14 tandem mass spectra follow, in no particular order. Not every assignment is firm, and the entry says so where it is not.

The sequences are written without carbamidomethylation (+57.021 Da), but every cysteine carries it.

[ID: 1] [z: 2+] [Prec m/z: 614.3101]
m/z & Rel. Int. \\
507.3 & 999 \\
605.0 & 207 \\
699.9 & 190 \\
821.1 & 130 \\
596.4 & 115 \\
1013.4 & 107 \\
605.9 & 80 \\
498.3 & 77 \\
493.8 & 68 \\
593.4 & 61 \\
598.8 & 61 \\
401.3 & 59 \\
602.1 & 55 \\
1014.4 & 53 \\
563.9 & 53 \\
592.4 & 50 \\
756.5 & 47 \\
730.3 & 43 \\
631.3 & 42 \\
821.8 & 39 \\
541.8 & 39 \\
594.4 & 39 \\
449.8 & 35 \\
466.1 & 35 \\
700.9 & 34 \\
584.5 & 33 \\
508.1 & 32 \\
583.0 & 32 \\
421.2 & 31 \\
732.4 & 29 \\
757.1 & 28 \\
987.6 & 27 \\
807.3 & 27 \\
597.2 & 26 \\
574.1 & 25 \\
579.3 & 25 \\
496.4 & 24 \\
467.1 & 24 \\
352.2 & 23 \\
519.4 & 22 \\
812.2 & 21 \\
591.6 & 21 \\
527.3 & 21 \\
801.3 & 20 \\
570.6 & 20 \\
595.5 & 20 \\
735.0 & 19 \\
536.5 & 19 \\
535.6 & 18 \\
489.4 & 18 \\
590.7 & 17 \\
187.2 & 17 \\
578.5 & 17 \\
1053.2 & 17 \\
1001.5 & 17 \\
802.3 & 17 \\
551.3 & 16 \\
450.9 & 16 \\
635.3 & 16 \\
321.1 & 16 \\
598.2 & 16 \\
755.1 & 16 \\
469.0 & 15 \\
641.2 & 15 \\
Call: TLPDAHGDVFR (confidence 98%)
Peak annotations: 401.3 [y7++]; 421.2 [y3]; 498.3 [b5]; 507.3 [y9++]; 519.4 [y4-NH3]; 563.9 [y10++]; 593.4 [y5]; 605.0 [precursor-H2O++]; 730.3 [y6]; 807.3 [b8]; 1013.4 [y9]; 1014.4 [y9 13C]

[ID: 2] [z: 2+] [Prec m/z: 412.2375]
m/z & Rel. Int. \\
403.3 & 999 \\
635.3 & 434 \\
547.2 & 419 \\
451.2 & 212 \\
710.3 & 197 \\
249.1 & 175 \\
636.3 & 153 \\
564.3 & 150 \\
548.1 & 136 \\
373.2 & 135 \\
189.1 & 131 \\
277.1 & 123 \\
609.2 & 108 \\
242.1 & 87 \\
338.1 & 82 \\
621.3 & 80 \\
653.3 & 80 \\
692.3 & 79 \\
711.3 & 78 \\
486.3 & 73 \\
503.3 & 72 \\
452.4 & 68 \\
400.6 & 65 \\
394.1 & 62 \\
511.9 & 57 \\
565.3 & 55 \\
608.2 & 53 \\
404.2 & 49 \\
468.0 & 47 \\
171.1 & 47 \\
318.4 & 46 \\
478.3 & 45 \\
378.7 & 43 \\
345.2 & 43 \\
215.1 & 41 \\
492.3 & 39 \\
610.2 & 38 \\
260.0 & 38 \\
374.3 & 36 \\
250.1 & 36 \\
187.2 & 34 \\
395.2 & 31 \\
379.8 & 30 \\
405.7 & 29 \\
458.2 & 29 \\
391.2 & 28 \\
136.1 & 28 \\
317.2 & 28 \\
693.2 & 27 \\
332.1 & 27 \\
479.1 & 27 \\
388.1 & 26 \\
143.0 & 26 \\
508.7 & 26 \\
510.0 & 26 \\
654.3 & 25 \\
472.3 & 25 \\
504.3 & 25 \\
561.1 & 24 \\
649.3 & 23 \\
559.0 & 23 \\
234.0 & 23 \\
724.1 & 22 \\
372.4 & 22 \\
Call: STAILYR (confidence 75%); alternatively something unlisted (confidence 25%)
Peak annotations: 136.1 [Imm-Y]; 171.1 [b2-H2O]; 189.1 [b2]; 242.1 [b3-H2O]; 260.0 [b3]; 338.1 [y2]; 345.2 [a4]; 373.2 [b4]; 374.3 [b4 13C]; 403.3 [precursor-H2O++]; 451.2 [y3]; 452.4 [y3 13C]; 486.3 [b5]; 564.3 [y4]; 565.3 [y4 13C]; 621.3 [a6]; 635.3 [y5]; 636.3 [y5 13C]; 649.3 [b6]

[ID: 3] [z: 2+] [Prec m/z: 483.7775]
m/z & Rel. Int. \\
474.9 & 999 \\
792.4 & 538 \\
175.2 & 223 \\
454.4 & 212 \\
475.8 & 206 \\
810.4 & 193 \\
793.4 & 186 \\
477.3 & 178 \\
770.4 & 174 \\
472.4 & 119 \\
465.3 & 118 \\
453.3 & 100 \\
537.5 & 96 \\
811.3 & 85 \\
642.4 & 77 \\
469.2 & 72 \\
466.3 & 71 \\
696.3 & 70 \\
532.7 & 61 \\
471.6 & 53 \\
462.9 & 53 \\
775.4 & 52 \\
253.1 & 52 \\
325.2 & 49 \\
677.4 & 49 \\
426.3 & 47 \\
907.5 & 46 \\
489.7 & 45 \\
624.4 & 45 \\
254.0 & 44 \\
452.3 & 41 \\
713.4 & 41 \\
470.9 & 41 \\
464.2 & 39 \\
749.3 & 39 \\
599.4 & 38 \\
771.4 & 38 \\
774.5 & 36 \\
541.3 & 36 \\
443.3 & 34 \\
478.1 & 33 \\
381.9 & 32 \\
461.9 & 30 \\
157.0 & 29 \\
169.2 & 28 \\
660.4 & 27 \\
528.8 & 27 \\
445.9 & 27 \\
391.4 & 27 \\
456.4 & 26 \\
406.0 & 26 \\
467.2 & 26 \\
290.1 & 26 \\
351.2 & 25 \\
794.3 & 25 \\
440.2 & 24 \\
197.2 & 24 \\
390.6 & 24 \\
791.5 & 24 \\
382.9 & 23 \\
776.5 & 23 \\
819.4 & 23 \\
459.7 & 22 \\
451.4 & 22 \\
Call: RPNIPVDR (confidence 85%); alternatively something unlisted (confidence 15%)
Peak annotations: 175.2 [y1]; 290.1 [y2]; 351.2 [b3-NH3]; 453.3 [a4]; 464.2 [b4-NH3]; 474.9 [precursor-H2O++]; 599.4 [y5]; 660.4 [b6-NH3]; 677.4 [b6]; 713.4 [y6]; 774.5 [b7-H2O]; 775.4 [b7-NH3]; 776.5 [b7-NH3 13C]; 792.4 [b7]; 793.4 [b7 13C]; 810.4 [y7]; 811.3 [y7 13C]

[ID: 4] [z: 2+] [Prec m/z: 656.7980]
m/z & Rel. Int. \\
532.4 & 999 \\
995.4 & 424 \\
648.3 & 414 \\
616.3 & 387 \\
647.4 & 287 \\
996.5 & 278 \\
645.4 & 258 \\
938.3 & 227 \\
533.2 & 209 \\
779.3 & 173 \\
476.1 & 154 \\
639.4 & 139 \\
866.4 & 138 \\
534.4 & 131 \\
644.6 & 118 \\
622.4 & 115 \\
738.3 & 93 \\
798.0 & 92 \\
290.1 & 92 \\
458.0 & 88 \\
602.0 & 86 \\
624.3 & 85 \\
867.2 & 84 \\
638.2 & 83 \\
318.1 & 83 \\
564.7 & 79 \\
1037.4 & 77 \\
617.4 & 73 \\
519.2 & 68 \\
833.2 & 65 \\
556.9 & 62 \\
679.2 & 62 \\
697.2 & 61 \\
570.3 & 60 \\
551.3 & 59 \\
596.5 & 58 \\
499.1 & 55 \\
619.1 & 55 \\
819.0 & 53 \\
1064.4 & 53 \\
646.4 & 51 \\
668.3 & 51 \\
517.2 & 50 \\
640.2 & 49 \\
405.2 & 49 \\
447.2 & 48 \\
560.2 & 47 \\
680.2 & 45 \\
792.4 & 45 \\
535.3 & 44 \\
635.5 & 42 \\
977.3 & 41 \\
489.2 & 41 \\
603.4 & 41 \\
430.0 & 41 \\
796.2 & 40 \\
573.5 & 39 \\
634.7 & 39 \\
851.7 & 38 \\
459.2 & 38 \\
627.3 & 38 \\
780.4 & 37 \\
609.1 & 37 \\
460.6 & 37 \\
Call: WMESYPSEGVK (confidence 90%)
Peak annotations: 290.1 [a2]; 318.1 [b2]; 447.2 [b3]; 519.2 [y5]; 616.3 [y6]; 617.4 [y6 13C]; 679.2 [b5-H2O]; 697.2 [b5]; 779.3 [y7]; 780.4 [y7 13C]; 866.4 [y8]; 995.4 [y9]; 996.5 [y9 13C]

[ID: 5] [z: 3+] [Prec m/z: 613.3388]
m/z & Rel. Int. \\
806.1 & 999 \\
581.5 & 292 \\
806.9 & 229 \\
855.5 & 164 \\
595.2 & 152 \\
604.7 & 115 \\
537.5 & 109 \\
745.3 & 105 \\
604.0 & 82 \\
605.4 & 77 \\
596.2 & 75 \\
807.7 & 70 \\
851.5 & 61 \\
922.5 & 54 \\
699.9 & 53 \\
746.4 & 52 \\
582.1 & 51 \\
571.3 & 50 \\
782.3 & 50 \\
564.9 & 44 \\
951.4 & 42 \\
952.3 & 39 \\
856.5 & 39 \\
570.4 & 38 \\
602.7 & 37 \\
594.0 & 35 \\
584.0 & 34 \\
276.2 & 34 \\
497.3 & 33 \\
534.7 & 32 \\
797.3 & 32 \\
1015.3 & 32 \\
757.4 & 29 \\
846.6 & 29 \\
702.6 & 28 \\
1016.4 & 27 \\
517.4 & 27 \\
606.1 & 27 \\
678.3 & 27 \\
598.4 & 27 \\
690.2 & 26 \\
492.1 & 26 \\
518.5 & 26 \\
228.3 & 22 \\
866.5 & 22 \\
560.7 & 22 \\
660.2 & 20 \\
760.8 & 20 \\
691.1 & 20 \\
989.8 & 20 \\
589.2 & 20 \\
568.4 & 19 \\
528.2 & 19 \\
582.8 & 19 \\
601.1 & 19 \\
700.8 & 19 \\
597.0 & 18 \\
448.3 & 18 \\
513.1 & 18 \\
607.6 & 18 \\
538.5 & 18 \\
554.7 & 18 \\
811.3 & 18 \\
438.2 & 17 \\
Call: KVPDQALVNKPGSVEEK (confidence 95%)
Peak annotations: 228.3 [b2]; 276.2 [y2]; 699.9 [y13++]; 745.3 [y7]; 746.4 [y7 13C]; 757.4 [y14++]; 806.1 [y15++]; 851.5 [b8]; 855.5 [y16++]

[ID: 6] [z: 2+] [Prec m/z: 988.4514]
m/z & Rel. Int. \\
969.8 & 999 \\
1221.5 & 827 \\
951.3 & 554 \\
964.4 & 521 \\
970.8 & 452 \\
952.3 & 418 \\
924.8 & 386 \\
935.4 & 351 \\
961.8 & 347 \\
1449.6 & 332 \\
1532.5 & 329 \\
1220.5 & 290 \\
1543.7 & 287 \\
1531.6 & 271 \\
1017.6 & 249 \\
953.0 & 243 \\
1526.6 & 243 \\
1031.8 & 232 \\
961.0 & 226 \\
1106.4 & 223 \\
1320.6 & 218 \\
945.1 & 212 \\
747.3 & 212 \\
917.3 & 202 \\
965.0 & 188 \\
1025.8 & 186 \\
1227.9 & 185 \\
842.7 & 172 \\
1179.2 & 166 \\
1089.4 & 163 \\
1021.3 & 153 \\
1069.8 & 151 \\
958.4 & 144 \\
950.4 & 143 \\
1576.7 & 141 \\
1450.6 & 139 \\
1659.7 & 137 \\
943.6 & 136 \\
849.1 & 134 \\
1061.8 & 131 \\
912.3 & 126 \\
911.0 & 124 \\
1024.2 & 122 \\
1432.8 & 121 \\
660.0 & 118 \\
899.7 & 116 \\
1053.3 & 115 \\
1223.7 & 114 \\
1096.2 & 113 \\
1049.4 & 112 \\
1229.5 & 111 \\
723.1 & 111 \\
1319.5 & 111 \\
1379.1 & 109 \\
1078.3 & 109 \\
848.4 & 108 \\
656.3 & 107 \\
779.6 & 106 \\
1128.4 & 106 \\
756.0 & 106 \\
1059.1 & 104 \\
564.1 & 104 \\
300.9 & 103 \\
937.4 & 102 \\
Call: unassigned

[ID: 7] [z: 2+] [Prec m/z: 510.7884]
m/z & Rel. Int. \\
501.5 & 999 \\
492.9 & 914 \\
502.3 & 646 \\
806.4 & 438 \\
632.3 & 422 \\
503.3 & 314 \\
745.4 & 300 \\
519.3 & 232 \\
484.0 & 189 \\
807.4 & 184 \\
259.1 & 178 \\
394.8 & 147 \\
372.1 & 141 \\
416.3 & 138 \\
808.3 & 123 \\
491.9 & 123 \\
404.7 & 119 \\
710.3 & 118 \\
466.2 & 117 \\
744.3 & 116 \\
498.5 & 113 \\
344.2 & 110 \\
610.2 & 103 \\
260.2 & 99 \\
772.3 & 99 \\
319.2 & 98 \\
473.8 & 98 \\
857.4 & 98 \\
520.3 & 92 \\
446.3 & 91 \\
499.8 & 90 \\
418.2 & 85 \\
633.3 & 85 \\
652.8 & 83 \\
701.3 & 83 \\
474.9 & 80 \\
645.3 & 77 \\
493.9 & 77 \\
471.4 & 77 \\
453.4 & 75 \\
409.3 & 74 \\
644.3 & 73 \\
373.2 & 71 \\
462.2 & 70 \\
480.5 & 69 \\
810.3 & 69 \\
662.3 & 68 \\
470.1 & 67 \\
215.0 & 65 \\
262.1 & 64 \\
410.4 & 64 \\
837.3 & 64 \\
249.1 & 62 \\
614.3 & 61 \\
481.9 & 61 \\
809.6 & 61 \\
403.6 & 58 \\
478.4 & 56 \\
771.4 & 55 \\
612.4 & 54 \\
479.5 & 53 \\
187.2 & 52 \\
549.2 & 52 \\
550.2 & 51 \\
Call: LTSSLTVGSR (confidence 85%); alternatively something unlisted (confidence 15%)
Peak annotations: 187.2 [a2]; 215.0 [b2]; 262.1 [y2]; 319.2 [y3]; 418.2 [y4]; 501.5 [precursor-H2O++]; 519.3 [y5]; 520.3 [y5 13C]; 614.3 [y6-H2O]; 632.3 [y6]; 633.3 [y6 13C]; 701.3 [y7-H2O]; 806.4 [y8]; 807.4 [y8 13C]

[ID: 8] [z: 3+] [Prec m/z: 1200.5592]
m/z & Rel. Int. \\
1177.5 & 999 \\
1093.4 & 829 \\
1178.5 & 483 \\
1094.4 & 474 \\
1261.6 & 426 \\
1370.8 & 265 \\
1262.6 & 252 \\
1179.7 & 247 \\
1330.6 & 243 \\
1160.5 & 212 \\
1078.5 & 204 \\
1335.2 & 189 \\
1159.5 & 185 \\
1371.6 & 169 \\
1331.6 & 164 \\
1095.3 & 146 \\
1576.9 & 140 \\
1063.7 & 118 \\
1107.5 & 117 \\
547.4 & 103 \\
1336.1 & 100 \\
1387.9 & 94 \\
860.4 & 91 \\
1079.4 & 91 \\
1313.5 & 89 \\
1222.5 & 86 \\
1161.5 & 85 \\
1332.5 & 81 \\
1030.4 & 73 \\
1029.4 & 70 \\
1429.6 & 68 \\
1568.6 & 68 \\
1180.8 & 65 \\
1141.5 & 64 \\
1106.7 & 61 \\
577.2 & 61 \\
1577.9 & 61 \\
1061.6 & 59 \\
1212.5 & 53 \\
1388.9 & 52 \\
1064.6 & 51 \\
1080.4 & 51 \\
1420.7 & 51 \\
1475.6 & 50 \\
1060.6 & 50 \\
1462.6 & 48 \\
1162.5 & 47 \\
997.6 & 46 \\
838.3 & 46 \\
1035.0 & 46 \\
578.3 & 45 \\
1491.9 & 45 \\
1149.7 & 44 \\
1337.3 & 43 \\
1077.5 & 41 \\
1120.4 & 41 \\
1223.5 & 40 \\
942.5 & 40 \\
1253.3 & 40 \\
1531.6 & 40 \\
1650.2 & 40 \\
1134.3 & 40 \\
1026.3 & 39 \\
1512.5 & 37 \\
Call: no peptide assigned

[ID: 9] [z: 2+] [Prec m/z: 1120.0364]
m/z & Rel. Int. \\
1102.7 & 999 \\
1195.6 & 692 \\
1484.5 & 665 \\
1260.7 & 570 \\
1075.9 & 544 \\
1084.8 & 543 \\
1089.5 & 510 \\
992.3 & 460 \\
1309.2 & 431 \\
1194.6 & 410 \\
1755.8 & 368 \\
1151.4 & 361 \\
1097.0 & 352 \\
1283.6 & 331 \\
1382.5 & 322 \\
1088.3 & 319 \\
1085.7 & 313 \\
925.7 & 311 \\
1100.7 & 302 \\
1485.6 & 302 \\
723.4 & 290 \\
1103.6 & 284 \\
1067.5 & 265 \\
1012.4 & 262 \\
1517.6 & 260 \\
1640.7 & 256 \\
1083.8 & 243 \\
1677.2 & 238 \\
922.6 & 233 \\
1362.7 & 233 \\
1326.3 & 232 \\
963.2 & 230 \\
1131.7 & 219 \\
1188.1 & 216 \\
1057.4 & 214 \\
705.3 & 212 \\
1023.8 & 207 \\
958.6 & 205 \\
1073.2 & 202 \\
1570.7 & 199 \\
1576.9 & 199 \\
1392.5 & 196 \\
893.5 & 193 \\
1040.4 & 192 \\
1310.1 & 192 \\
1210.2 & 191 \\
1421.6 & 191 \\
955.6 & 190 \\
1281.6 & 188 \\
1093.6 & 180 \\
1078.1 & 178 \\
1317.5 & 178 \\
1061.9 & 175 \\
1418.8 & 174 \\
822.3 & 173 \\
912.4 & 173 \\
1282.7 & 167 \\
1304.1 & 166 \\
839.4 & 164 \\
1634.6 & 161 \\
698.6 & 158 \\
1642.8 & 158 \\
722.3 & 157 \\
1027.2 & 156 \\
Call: no reliable match

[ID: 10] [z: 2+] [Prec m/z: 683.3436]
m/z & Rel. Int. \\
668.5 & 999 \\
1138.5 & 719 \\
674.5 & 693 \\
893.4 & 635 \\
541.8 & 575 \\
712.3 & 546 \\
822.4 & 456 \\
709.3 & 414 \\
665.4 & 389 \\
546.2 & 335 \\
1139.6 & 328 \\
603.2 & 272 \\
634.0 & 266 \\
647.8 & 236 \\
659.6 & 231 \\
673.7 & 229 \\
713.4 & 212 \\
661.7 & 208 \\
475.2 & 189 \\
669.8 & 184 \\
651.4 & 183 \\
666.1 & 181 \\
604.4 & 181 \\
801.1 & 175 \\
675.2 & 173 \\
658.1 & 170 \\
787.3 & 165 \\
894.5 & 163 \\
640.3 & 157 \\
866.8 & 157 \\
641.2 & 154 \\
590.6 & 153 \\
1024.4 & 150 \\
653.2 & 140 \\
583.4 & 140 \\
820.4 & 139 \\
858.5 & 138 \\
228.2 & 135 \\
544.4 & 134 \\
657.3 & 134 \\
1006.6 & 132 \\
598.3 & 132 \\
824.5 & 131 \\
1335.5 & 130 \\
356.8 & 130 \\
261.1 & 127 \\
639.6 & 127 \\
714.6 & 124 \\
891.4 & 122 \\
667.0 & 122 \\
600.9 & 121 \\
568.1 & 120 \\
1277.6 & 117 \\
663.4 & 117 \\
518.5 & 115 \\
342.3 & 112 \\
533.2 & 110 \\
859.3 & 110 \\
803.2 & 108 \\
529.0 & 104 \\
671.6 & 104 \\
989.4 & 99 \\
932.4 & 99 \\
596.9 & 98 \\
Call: no peptide assigned

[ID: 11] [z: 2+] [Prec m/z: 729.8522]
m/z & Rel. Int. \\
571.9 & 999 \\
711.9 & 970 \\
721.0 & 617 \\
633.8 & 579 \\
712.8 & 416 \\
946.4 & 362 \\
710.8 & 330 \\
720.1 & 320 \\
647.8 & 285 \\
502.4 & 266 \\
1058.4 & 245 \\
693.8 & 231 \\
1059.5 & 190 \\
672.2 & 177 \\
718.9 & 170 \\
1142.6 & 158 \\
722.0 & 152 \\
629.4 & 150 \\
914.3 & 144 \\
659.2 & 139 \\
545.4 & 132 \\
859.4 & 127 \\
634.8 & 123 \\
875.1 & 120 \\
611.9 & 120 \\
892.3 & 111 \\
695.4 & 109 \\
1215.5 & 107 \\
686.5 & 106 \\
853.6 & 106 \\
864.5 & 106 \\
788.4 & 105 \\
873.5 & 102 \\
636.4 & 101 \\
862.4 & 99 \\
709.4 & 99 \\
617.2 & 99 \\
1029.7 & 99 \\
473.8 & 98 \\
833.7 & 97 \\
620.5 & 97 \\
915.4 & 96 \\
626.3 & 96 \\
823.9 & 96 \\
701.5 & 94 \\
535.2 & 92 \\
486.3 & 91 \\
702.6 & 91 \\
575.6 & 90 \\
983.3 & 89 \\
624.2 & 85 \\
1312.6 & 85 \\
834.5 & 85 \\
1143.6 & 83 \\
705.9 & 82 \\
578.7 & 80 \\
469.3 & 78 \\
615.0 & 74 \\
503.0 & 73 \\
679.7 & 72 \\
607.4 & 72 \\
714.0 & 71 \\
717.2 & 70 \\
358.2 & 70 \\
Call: NSDPVSASRPWDK (confidence 99%)
Peak annotations: 473.8 [y8++]; 545.4 [y4]; 571.9 [y10++]; 629.4 [y11++]; 701.5 [y5]; 721.0 [precursor-H2O++]; 788.4 [y6]; 859.4 [y7]; 914.3 [b9]; 915.4 [b9 13C]; 946.4 [y8]; 1142.6 [y10]; 1143.6 [y10 13C]; 1312.6 [b12]

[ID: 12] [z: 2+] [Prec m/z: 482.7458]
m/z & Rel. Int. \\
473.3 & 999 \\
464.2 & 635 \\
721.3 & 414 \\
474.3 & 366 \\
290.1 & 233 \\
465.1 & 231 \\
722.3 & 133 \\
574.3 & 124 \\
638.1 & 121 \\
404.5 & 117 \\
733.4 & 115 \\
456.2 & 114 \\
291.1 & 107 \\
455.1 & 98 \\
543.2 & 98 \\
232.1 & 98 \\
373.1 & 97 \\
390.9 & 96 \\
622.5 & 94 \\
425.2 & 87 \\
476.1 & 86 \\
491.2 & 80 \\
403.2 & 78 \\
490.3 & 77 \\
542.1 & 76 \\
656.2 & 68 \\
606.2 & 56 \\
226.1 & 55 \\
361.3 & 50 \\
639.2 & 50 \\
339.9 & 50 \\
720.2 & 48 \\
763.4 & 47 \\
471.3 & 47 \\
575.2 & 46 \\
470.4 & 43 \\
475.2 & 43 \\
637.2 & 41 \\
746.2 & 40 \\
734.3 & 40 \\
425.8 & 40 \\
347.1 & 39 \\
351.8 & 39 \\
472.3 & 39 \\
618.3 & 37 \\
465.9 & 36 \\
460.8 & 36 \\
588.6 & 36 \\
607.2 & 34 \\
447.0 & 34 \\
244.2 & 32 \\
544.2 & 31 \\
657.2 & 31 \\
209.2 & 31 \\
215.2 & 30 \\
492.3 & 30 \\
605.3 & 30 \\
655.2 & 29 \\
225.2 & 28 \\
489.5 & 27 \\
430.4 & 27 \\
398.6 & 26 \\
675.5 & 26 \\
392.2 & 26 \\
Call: DKFNIDGR (confidence 60%); alternatively something unlisted (confidence 40%)
Peak annotations: 215.2 [y2-NH3]; 226.1 [b2-H2O]; 232.1 [y2]; 244.2 [b2]; 347.1 [y3]; 373.1 [b3-H2O]; 425.2 [y7++]; 473.3 [precursor-H2O++]; 574.3 [y5]; 575.2 [y5 13C]; 618.3 [b5]; 721.3 [y6]; 722.3 [y6 13C]; 733.4 [b6]; 734.3 [b6 13C]

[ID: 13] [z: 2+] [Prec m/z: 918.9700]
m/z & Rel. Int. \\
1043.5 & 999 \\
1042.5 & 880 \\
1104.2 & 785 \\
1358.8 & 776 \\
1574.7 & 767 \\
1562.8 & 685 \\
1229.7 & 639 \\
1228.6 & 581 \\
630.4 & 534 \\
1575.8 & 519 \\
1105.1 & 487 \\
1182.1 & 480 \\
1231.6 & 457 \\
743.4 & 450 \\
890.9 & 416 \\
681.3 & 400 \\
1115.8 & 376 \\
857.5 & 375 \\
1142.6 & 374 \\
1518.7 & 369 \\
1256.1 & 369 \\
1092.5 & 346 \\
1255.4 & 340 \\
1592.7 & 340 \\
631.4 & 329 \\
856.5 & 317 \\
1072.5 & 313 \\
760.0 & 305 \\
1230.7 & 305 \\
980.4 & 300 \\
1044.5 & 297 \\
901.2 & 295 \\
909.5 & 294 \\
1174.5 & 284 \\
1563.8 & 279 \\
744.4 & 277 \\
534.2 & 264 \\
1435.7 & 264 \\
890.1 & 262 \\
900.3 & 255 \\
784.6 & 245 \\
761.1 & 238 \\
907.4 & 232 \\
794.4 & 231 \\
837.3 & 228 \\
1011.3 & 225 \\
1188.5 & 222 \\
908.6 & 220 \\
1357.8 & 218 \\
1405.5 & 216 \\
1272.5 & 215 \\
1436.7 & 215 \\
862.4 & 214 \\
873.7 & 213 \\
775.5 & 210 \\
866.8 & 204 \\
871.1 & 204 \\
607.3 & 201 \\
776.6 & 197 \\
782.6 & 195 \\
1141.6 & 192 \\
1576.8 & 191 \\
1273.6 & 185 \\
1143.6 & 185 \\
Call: none found

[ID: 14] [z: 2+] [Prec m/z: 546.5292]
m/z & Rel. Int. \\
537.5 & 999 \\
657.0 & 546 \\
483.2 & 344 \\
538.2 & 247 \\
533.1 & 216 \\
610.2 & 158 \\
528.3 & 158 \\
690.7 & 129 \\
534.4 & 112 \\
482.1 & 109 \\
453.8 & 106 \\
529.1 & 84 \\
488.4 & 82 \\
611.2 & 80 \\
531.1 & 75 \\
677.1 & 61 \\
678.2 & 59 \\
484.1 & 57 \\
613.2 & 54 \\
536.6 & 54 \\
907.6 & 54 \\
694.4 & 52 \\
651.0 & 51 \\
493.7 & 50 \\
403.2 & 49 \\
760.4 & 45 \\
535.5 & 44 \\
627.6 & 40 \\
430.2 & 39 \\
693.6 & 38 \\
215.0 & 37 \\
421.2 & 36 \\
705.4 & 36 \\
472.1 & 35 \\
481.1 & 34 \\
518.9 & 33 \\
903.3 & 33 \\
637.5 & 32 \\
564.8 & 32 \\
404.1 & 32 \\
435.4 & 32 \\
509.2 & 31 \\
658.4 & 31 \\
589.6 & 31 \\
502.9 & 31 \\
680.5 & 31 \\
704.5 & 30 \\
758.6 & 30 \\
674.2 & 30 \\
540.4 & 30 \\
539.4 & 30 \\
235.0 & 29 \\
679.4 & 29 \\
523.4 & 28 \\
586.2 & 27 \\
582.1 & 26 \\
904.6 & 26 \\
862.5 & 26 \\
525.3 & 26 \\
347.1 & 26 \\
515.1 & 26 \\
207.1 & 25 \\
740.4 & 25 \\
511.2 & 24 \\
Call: unassigned

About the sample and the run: The sample was prepared from Ceratopteris richardii. Peptides were produced with trypsin as the protease. The mass spectrometer used for acquisition was Orbitrap Fusion. MS2 resolution: low (0.5 m/z tolerance).